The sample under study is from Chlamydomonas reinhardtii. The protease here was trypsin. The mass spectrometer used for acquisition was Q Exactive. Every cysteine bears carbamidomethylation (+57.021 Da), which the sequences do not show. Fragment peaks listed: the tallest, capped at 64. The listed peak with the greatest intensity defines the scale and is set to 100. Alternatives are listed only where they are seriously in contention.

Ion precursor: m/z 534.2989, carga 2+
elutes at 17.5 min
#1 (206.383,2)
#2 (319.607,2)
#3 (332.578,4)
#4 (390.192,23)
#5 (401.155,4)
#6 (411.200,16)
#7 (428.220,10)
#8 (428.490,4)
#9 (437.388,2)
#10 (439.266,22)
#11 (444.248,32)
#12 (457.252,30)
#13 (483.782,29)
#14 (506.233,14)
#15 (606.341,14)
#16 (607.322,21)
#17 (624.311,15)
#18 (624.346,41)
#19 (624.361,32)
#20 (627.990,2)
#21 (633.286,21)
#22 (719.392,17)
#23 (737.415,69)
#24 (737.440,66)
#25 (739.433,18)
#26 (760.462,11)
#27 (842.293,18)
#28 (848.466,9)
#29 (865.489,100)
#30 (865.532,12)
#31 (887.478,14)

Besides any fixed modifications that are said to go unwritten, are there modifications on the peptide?
No modification to report.

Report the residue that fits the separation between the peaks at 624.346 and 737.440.
The interval measures 113.094 and matches leucine or isoleucine (L/I), residue mass 113.084.

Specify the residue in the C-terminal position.
Lysine (K).

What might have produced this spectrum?
TTQIWYKK
ID confidence: probable, 95%

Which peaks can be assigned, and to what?
ion	m/z
b4	444.248
y7++	483.782
y4-H2O	606.341
y4-NH3	607.322
y4	624.346
y5	737.440
y6-NH3	848.466
y6	865.489

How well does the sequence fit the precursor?
That is an error of +2.0 ppm, since the calculated m/z is 534.2978.

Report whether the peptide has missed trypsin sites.
Yes; the enzyme missed 1, after K7.

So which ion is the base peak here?
Peak at m/z 865.489, assigned y6: the last 6 residues (QIWYKK), charge 1+.

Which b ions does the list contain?
b4.